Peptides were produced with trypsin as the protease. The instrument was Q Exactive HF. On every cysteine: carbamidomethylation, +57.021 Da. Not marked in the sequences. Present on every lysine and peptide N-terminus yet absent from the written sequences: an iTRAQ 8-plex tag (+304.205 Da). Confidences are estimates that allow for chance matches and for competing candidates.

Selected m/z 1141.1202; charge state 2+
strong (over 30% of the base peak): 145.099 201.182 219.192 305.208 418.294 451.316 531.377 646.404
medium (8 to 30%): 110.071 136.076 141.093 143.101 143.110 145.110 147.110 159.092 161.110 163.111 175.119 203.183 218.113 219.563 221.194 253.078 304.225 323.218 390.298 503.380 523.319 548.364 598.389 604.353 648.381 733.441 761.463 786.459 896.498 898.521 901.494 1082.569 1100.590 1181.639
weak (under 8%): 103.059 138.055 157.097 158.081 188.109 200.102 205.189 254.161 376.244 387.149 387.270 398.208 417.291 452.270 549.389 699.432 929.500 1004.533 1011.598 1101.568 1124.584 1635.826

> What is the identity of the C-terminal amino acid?
Lysine [K].

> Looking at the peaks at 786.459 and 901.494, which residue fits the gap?
Gap: 115.035 | Match: aspartate (D) | Residue mass: 115.027

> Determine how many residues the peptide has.
Length: 14 residues.

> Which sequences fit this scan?
LLN(+0.98)SYWVAQDSTFK - 0.99

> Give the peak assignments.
{"451.316": "y1", "598.389": "y2", "699.432": "y3", "786.459": "y4", "901.494": "y5", "1100.590": "y7", "1635.826": "y11", "418.294": "b1", "531.377": "b2", "646.404": "b3", "733.441": "b4", "896.498": "b5", "1082.569": "b6", "1181.639": "b7", "390.298": "a1", "503.380": "a2", "200.102": "internal AQ", "136.076": "imm Y", "159.092": "imm W", "305.208": "whole tag"}

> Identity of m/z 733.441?
The peak at m/z 733.441 is the ion b4, which here means the first 4 residues (LLNS), charge 1+.

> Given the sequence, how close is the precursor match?
We calculate m/z 1141.1199, so the error is +0.3 ppm.

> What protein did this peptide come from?
Ribosomal protein L15 (C7M84_003377, A0A423TN92), residues 115 to 128.